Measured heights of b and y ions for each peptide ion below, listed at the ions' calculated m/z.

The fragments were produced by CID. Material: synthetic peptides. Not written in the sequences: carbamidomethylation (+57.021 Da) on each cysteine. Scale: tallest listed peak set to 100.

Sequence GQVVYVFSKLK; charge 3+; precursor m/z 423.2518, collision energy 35
186.087 14 b(2)
285.156 6 b(3)
311.700 2 y(5)^2
442.766 5 y(7)^2
492.300 41 y(8)^2
541.834 100 y(9)^2
622.392 2 y(5)

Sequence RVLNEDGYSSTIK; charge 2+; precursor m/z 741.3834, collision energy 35
260.197 6 y(2)
361.245 4 y(3)
369.261 4 b(3)
448.277 8 y(4)
474.233 7 b(8)^2
483.304 5 b(4)
500.235 6 y(9)^2
517.749 14 b(9)^2
535.309 11 y(5)
612.346 19 b(5)
613.799 1 y(11)^2
668.331 2 b(12)^2
698.372 2 y(6)
727.373 100 b(6)
755.393 69 y(7)
784.395 13 b(7)
870.420 14 y(8)
947.458 41 b(8)
999.463 3 y(9)
1034.490 22 b(9)
1113.506 3 y(10)
1121.522 15 b(10)
1222.570 44 b(11)
1226.590 4 y(11)
1325.658 4 y(12)
1335.654 51 b(12)

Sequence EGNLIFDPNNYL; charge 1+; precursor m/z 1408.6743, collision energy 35
523.251 2 y(4)
527.282 3 b(5)
620.304 93 y(5)
674.351 2 b(6)
735.331 44 y(6)
789.378 26 b(7)
882.399 49 y(7)
886.430 2 b(8)
995.483 13 y(8)
1000.473 10 b(9)
1108.567 9 y(9)
1114.516 21 b(10)
1222.610 5 y(10)
1277.580 100 b(11)
1279.632 3 y(11)

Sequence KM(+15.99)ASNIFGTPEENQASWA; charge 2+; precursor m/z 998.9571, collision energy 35
363.166 1 y(3)
434.207 3 b(4)
548.250 3 b(5)
562.262 2 y(5)
661.334 23 b(6)
676.305 4 y(6)
782.357 5 b(14)^2
805.348 5 y(7)
808.402 39 b(7)
817.878 10 b(15)^2
861.392 13 b(16)^2
865.424 10 b(8)
934.390 3 y(8)
954.433 33 b(17)^2
966.471 100 b(9)
1031.443 92 y(9)
1063.524 1 b(10)
1132.491 9 y(10)
1189.512 25 y(11)
1192.567 7 b(11)
1321.609 9 b(12)
1336.580 22 y(12)
1435.652 4 b(13)
1449.664 2 y(13)
1563.711 6 y(14)
1634.748 5 b(15)
1650.740 1 y(15)
1721.780 3 y(16)

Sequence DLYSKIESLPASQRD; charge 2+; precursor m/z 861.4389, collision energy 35
392.182 5 b(3)
418.204 1 y(3)
479.214 6 b(4)
505.237 6 y(4)
558.288 6 y(10)^2
573.806 2 b(10)^2
576.274 3 y(5)
607.309 5 b(5)
622.336 8 y(11)^2
665.852 12 y(12)^2
673.326 100 y(6)
716.870 1 b(13)^2
720.393 21 b(6)
747.383 19 y(13)^2
786.410 22 y(7)
794.920 18 b(14)^2
803.925 35 y(14)^2
849.435 14 b(7)

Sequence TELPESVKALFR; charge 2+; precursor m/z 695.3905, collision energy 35
231.098 9 b(2)
322.187 4 y(2)
344.182 3 b(3)
367.240 1 y(6)^2
410.756 3 y(7)^2
435.271 3 y(3)
441.234 2 b(4)
475.277 2 y(8)^2
506.309 13 y(4)
523.803 100 y(9)^2
570.277 5 b(5)
580.345 77 y(10)^2
608.335 2 b(11)^2
634.404 12 y(5)
644.867 23 y(11)^2
657.309 2 b(6)
733.472 4 y(6)
756.377 3 b(7)
820.504 9 y(7)
949.547 5 y(8)
955.509 3 b(9)
1046.599 53 y(9)
1068.594 2 b(10)
1159.683 4 y(10)
1215.662 2 b(11)

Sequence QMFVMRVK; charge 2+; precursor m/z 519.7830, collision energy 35
246.181 5 y(2)
260.106 21 b(2)
316.699 4 y(5)^2
390.233 27 y(6)^2
397.196 5 b(6)^2
402.282 14 y(3)
407.175 19 b(3)
446.730 41 b(7)^2
455.754 8 y(7)^2
506.243 14 b(4)
533.323 46 y(4)
632.391 37 y(5)
637.284 1 b(5)
779.460 100 y(6)
793.385 5 b(6)
892.453 18 b(7)
910.500 14 y(7)

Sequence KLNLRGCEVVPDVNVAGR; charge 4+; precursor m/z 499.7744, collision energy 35
175.119 3 y(1)
201.627 2 y(4)^2
232.140 9 y(2)
242.186 3 b(2)
258.648 9 y(5)^2
303.178 63 y(3)
308.182 5 y(6)^2
357.531 2 b(9)^3
390.553 4 b(10)^3
402.246 19 y(4)
414.222 13 y(8)^2
421.737 1 b(7)^2
461.247 5 b(12)^3
463.756 1 y(9)^2
486.258 2 b(8)^2
516.289 23 y(5)
532.284 26 b(14)^3
535.792 11 b(9)^2
565.307 100 b(15)^3
577.812 3 y(11)^2
585.327 45 b(10)^2
585.637 39 y(16)^3
588.986 13 b(16)^3
607.993 1 b(17)^3
615.357 2 y(6)
633.853 1 b(11)^2
657.827 4 y(12)^2
682.436 1 b(6)
691.366 78 b(12)^2
740.901 40 b(13)^2
797.922 77 b(14)^2
827.437 2 y(8)

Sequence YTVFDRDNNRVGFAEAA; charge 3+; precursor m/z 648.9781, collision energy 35
265.118 6 b(2)
511.255 2 b(4)
563.252 4 b(9)^2
626.282 2 b(5)
660.326 6 y(12)^2
664.330 2 y(7)
717.840 20 y(13)^2
719.347 2 b(12)^2
782.383 2 b(6)
791.374 93 y(14)^2
792.881 26 b(13)^2
820.431 2 y(8)
840.908 100 y(15)^2
891.432 12 y(16)^2
892.921 5 b(15)^2
897.410 3 b(7)

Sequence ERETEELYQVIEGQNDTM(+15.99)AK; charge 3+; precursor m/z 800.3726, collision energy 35
286.151 1 b(2)
365.185 5 y(3)
412.184 2 y(7)^2
415.194 2 b(3)
440.695 3 y(8)^2
444.209 2 b(7)^2
466.233 9 y(4)
505.216 5 y(9)^2
516.241 4 b(4)
525.741 4 b(8)^2
561.758 9 y(10)^2
581.260 18 y(5)
589.770 18 b(9)^2
611.293 9 y(11)^2
639.304 54 b(10)^2
645.284 5 b(5)
675.322 6 y(12)^2
695.303 54 y(6)
756.854 12 y(13)^2
760.367 79 b(12)^2
774.326 7 b(6)
788.878 25 b(13)^2
823.361 17 y(7)
852.907 11 b(14)^2
877.917 1 y(15)^2
880.383 100 y(8)
887.411 16 b(7)
909.929 17 b(15)^2
942.438 2 y(16)^2
967.442 14 b(16)^2
992.962 4 y(17)^2
1009.425 62 y(9)
1017.966 7 b(17)^2
1050.474 11 b(8)
1057.483 1 y(18)^2
1091.484 56 b(18)^2
1122.510 25 y(10)
1127.002 33 b(19)^2
1178.532 12 b(9)
1221.578 6 y(11)
1277.601 18 b(10)
1349.637 2 y(12)
1390.685 7 b(11)
1519.728 3 b(12)